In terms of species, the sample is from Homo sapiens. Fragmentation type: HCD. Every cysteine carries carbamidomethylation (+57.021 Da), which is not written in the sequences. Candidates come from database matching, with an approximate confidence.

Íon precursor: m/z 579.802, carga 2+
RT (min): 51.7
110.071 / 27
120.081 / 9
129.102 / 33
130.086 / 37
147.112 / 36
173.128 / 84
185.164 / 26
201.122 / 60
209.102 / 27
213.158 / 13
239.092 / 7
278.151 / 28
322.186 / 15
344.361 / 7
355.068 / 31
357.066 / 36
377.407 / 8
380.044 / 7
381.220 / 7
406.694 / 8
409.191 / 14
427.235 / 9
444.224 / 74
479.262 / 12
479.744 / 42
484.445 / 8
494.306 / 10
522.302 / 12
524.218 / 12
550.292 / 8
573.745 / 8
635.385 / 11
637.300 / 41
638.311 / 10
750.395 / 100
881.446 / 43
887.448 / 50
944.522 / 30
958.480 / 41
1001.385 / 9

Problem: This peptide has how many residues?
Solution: 10 amino acid residues.

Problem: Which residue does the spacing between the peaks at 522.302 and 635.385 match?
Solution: Measured gap 113.083 versus residue mass 113.084: a match to leucine or isoleucine (L/I).

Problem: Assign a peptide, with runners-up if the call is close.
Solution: {"SLAHLLDMMK": 0.99}

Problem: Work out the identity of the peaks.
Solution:
ion	m/z
H immonium	110.07
y1-H2O	129.10
y1-NH3	130.09
y1	147.11
a2	173.13
b2	201.12
int(AH)	209.10
y2	278.15
int(LAH)	322.19
y3	409.19
y7²⁺	444.22
int(HLLD)	479.26
y8²⁺	479.74
a5	494.31
b5	522.30
y4	524.22
b6	635.39
y5	637.30
b8	881.45
y7	887.45
y8	958.48

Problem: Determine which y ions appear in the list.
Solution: y1, y2, y3, y4, y5, y7 and y8.

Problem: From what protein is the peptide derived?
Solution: Inositol 1,4,5-trisphosphate-gated calcium channel ITPR3 (ITPR3, Q14573), residues 1341 to 1350.

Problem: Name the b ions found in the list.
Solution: b2, b5, b6 and b8.